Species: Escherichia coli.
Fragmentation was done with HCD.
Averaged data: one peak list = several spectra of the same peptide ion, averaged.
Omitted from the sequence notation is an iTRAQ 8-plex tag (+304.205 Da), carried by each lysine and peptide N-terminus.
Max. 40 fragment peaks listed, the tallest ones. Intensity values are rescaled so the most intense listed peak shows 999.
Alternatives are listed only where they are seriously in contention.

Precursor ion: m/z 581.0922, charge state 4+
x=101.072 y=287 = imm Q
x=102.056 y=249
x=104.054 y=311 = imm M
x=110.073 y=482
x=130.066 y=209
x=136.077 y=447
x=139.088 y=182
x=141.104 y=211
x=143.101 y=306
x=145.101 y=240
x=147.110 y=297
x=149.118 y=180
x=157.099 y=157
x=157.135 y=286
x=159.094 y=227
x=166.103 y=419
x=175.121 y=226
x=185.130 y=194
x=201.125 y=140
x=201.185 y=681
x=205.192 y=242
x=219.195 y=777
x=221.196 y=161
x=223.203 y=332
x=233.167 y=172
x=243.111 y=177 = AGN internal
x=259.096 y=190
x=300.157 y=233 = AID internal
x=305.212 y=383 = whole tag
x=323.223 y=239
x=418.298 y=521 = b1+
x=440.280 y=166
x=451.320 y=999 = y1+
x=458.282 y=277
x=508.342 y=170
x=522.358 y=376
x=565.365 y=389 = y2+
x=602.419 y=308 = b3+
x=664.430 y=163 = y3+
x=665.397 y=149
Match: LAIAGNAIAIDMAQVNK (fairly confident, 90%)
PTMs: only the fixed ones
Calculated monoisotopic mass: 2320.3398 Da
Matched intensity: 31%
Residues whose order the peaks leave open: A2-I3, A4-Q14